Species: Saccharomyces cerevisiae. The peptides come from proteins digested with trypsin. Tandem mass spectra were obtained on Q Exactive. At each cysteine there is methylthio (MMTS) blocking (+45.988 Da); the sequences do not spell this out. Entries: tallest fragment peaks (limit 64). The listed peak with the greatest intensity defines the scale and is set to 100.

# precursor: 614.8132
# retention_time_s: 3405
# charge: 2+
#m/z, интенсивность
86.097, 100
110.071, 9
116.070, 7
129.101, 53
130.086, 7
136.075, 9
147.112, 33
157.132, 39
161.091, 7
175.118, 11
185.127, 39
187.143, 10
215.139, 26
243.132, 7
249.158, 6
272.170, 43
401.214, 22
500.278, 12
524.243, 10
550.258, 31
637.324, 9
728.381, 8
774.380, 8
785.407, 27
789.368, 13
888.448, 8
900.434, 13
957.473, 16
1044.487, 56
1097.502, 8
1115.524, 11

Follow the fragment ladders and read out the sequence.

With a charge of 2+, the precursor at m/z 614.8132 amounts to 1227.612 Da as a neutral molecule.

From the C-terminus, the y series, with water plus one proton (19.018) as its origin:
y1 175.118: +156.100 = R
y2 272.170: +97.052 = P
y3 401.214: +129.044 = E
y4 500.278: +99.064 = V
y6 728.381: +228.103 = a mass that would fit D + L/I, or E + V, or M + P, or N + N
y7 785.407: +57.026 = G
y8 900.434: +115.027 = a mass that would fit D
y10 1044.487: +144.053 = a mass that would fit G + S
y11 1115.524: +71.037 = A
Taking the last y ion from MH+ leaves 113.10 = L/I

That gives LA(144.053 Da)(115.027 Da)G(228.103 Da)VEPR; these steps do not settle the rest. L stands for leucine or isoleucine, which have the same mass.

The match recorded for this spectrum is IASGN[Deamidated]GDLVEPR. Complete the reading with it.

SG weighs 144.053, for the gap of 144.053.
N[Deamidated] weighs 115.027, for the gap of 115.027.
DL weighs 228.111, for the gap of 228.103.
Whole peptide: calculated 1227.610 Da, measured 1227.612.

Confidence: firm, 99%
Matched peaks: 86.097 (imm. L/I); 157.132 (a2); 175.118 (y1); 185.127 (b2); 272.170 (y2); 401.214 (y3); 500.278 (y4); 728.381 (y6); 785.407 (y7); 900.434 (y8); 1044.487 (y10); 1097.502 (y11-H2O); 1115.524 (y11)